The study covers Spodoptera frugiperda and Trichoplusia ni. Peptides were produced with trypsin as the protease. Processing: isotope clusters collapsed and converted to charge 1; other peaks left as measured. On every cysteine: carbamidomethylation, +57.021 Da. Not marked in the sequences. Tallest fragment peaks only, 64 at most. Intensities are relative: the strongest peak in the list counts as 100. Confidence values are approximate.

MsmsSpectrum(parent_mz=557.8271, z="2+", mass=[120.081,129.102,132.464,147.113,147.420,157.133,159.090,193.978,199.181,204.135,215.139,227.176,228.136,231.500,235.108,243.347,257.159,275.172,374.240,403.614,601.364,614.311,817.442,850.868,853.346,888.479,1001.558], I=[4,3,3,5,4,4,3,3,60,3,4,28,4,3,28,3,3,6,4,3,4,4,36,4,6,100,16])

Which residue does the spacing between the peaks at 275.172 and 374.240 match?
Here the gap is 99.068, a match for valine (V) with its residue mass of 99.068.

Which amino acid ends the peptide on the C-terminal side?
Lysine (K)

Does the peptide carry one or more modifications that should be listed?
No, none.

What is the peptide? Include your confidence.
LLASENLVQK (confidence 99%)

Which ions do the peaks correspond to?
y1+ = 147.113, y2+ = 275.172, y3+ = 374.240, y5+ = 601.364, y7+ = 817.442, y8+ = 888.479, y9+ = 1001.558, b2+ = 227.176, y1-H2O+ = 129.102, y2-H2O+ = 257.159, a2+ = 199.181, int. NL = 228.136

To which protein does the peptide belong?
Atlastin-like (LOC113504945, A0A7E5WSI4, Trichoplusia ni), residues 289 to 298.

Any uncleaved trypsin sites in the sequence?
No, none.

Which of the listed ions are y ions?
y1, y2, y3, y5, y7, y8 and y9.

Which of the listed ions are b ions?
b2.